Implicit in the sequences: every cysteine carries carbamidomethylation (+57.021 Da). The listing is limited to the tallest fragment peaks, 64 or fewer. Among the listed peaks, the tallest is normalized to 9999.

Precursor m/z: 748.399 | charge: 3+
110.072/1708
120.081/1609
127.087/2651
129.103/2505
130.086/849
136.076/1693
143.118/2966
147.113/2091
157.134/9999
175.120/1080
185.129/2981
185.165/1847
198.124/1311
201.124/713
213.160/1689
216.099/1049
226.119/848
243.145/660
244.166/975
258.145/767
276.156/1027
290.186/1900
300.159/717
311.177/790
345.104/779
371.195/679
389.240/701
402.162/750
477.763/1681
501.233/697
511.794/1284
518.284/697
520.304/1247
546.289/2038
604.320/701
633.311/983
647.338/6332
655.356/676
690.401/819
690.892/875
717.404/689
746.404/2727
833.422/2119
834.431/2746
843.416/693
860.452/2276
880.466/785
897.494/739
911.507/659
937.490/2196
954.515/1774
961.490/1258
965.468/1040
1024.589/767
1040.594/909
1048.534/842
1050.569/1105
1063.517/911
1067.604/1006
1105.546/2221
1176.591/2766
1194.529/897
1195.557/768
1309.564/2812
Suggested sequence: [Carbamyl]-KAGIAHLYGIAGSTNVTGDQVK
Match confidence: 0.99
Formula: C97H159N29O32; Monoisotopic mass: 2242.1706 Da; Protein match: Fructose-1,6-bisphosphatase 1 (FBP1, P09467); Protein positions: 51-72; Neutral mass: 2242.175 Da; Order not shown by the fragments: K1-A2, G3-A5, L7-Y8, G18-V21
Matched peaks:
147.113,y1
546.289,y5
647.338,y6
746.404,y7
860.452,y8
961.490,y9
1048.534,y10
1105.546,y11
1176.591,y12
880.466,y17++
243.145,b2
311.177,b6++
897.494,b8
954.515,b9
477.763,b9++
1067.604,b10
129.103,y1-H2O
130.086,y1-NH3
843.416,y8-NH3
226.119,b2-NH3
198.124,b4-H2O++
604.320,b6-NH3
717.404,b7-NH3
937.490,b9-NH3
1050.569,b10-NH3
157.134,internal IA-CO
185.129,internal IA
201.124,internal VT
216.099,internal TN
258.145,internal VTG
402.162,internal TGDQ
110.072,H immonium
136.076,Y immonium

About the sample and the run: The sample was taken from Homo sapiens. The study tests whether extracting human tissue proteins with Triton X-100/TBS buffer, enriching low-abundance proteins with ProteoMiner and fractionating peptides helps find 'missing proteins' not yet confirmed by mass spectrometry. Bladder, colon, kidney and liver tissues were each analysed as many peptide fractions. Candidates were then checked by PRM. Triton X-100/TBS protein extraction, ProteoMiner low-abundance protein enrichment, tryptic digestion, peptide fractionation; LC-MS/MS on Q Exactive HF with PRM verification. Experimental condition: material: liver tissue; method: LC-MS/MS, Q Exactive HF. Proteins were cut into peptides with trypsin. These are HCD spectra.